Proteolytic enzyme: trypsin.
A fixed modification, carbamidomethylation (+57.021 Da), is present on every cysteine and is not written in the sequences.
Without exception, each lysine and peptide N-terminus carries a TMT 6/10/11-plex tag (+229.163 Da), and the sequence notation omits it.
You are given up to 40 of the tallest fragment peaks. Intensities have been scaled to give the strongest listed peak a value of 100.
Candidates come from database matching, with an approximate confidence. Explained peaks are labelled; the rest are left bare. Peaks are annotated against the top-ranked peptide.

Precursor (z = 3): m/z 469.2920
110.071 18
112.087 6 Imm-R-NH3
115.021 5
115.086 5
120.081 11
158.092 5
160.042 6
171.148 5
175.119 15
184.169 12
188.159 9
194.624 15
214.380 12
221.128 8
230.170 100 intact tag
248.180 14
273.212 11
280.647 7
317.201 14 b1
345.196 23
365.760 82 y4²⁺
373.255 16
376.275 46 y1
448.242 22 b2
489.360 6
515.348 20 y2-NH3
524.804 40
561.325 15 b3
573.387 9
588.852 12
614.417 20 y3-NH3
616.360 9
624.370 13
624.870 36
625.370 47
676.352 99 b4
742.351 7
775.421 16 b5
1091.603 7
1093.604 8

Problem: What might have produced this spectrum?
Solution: {"SMLDVVRK": "firm, 99%"}

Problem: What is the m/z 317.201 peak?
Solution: What appears at m/z 317.201 is b1, namely the first residue (S), charge 1+.

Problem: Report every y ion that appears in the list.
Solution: y1 and y4.

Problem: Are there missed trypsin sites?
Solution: The number of missed sites is 1: after R7.

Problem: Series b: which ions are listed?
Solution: b1, b2, b3, b4 and b5.